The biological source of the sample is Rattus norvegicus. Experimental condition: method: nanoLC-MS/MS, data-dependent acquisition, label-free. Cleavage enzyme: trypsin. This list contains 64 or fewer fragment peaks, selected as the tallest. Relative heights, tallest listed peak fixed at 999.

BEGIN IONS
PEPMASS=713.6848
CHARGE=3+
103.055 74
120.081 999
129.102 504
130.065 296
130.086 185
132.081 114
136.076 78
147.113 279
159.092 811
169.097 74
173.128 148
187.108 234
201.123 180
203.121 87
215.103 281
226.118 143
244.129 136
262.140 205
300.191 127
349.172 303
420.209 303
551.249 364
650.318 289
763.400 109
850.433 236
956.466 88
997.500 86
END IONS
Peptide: VDVDKLNGDWFSIVMASDK, high
Chemical formula: C95H147N23O31S
Calculated mass: 2138.0354 Da
Precursor mass error: -1.3 ppm
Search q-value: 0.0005
Source protein: Alpha-2u globulin (Mup5, Q9JJI2)
Position in protein: 29-47
Protein's organism: Rattus norvegicus
Neutral mass: 2138.033 Da
Specificity: one end was not made by the enzyme
Matched peaks: 120.081 imm F; 159.092 imm W; 129.102 y1-18; 551.249 y5; 349.172 y3; 420.209 y4; 650.318 y6; 215.103 b2; 147.113 y1; 850.433 y8; 187.108 a2; 262.140 y2; 130.086 y1-17; 201.123 int. SI; 173.128 int. SI-28; 244.129 y2-18; 300.191 int. SIV; 763.400 y7; 956.466 b9; 997.500 y9